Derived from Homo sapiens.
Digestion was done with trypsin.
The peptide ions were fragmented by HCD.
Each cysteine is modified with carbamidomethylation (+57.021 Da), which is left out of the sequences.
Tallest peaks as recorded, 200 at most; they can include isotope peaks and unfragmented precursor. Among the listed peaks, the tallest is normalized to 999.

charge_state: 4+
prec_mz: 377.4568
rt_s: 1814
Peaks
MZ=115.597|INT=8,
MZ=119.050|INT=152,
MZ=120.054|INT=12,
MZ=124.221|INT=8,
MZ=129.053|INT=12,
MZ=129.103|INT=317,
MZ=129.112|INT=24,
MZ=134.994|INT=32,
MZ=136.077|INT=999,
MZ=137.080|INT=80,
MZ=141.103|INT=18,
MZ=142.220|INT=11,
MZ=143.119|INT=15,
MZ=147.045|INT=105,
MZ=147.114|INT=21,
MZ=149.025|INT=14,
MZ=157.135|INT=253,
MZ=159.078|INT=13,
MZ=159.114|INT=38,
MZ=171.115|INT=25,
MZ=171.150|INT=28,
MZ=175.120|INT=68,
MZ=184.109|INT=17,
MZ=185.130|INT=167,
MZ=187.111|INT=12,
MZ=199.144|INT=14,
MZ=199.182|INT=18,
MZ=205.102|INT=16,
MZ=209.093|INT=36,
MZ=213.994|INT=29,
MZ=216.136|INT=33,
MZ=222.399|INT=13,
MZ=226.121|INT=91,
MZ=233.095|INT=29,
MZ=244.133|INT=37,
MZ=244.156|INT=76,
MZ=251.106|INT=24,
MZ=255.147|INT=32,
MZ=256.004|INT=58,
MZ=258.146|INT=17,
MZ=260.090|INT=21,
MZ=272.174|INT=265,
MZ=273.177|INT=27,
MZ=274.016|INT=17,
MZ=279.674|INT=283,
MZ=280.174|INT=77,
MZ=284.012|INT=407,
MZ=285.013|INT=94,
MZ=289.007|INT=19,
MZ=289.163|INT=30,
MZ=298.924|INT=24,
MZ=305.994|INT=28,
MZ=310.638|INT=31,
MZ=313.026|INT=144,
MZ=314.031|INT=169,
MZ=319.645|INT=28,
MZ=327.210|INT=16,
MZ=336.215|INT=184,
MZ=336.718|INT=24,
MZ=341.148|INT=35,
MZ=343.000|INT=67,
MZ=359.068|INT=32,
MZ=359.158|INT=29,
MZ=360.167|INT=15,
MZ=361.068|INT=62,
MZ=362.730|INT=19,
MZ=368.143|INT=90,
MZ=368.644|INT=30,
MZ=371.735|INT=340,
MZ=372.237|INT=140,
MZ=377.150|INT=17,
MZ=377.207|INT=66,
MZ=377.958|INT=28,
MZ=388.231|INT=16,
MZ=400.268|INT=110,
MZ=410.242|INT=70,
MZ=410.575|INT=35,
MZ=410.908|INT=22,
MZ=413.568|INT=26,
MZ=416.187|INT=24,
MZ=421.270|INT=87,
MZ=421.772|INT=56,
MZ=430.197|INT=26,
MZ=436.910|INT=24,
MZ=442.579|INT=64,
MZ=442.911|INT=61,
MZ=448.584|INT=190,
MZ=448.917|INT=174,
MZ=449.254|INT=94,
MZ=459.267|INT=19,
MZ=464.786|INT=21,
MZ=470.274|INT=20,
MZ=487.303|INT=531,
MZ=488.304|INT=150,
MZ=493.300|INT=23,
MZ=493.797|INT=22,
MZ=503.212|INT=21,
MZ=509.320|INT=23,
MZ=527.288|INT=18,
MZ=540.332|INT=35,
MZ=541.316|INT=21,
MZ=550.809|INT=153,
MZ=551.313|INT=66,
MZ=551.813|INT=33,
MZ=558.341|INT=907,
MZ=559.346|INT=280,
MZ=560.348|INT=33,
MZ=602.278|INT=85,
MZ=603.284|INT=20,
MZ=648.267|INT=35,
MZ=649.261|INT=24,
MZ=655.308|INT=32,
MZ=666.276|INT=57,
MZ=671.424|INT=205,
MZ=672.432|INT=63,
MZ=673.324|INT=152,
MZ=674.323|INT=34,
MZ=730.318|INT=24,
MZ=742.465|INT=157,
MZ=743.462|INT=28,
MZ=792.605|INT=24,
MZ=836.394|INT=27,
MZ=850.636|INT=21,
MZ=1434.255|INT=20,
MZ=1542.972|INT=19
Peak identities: y1 175.12 | y2 272.17 | y3 400.27 | y4 487.30 | y4 2+ 244.16 | y5 558.34 | y5 2+ 279.67 | y6 671.42 | y6 2+ 336.22 | y7 742.47 | y7 2+ 371.74 | y8 2+ 421.27 | y9 2+ 464.79 | y10 2+ 493.30 | y11 2+ 550.81 | y12 3+ 410.24 | y13 3+ 448.58 | b6 666.28 | b8 836.39 | y2-NH3 255.15 | y4-NH3 470.27 | y5-H2O 540.33 | y5-NH3 541.32 | y6-H2O 2+ 327.21 | y7-H2O 2+ 362.73 | b6-H2O 648.27 | a2 251.11 | internal VA-CO 143.12 | internal AI-CO 157.14 | internal AS 159.08 | internal SV-CO 159.11 | internal VA 171.12 | internal AI 185.13 | internal SV 187.11 | internal SK 216.14 | internal N(+0.98)K 244.13 | internal SVA 258.15 | internal DGS 260.09 | internal N(+0.98)KD 359.16 | imm(Y) 136.08 | imm(Y) M+1 137.08 | y2 M+1 273.18 | y5 2+ M+1 280.17 | y6 2+ M+1 336.72 | y7 2+ M+1 372.24 | y12 3+ M+1 410.58 | y12 3+ M+2 410.91 | y8 2+ M+1 421.77 | y13 3+ M+1 448.92 | y13 3+ M+2 449.25 | y4 M+1 488.30 | y10 2+ M+1 493.80 | y11 2+ M+1 551.31 | y11 2+ M+2 551.81 | y5 M+1 559.35 | y5 M+2 560.35 | y6 M+1 672.43 | y7 M+1 743.46
Peptide matches:
* YN(+0.98)KDGSVAIASKPR | 0.99
Modified residues: deamidation on N2; Formula: C65H107N19O22; Monoisotopic mass: 1505.7838 Da; Precursor mass error: +9.5 ppm; Backbone bonds with an ion: 13 of 13; Species: Homo sapiens